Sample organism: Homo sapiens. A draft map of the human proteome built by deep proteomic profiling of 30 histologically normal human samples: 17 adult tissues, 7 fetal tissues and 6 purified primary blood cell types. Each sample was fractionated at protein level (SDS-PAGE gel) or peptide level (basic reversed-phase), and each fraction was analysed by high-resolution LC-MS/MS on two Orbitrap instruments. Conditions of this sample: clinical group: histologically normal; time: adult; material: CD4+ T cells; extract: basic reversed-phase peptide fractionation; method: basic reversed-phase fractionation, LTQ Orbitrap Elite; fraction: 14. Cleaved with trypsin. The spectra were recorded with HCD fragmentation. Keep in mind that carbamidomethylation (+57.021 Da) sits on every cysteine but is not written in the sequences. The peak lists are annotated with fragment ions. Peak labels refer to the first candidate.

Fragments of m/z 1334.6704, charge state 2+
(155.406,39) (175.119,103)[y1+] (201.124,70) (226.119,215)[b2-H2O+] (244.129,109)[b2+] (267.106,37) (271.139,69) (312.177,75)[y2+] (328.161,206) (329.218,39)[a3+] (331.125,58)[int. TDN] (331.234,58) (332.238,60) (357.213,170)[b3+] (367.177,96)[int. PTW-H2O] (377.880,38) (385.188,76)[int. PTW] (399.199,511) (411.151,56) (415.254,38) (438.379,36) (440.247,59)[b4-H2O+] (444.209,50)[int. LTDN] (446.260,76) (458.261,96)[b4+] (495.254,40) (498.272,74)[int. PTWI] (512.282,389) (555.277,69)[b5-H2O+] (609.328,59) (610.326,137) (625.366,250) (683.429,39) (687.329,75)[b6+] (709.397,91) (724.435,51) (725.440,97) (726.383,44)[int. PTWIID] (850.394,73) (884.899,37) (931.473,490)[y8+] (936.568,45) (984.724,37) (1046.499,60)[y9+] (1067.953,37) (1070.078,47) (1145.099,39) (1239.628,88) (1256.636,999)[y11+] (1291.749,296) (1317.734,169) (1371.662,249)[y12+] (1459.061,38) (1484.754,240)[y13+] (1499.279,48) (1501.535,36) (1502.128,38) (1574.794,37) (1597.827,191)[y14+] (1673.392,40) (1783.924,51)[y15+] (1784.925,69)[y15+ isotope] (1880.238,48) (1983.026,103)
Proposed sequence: (carb)-SILTDNPTWIIDPIDGTTNFVHR
Confidence in the match: 0.99
Modifications: carbamylation on the N-terminus | Molecular formula: C119H182N32O38 | Calculated mass: 2667.3293 Da | Error: -1.1 ppm | Bonds covered: 13 of 22 | Species: Homo sapiens | Order not shown by the fragments: S1-I2, D5-N6, P7-T8, P13-I14, G16-V21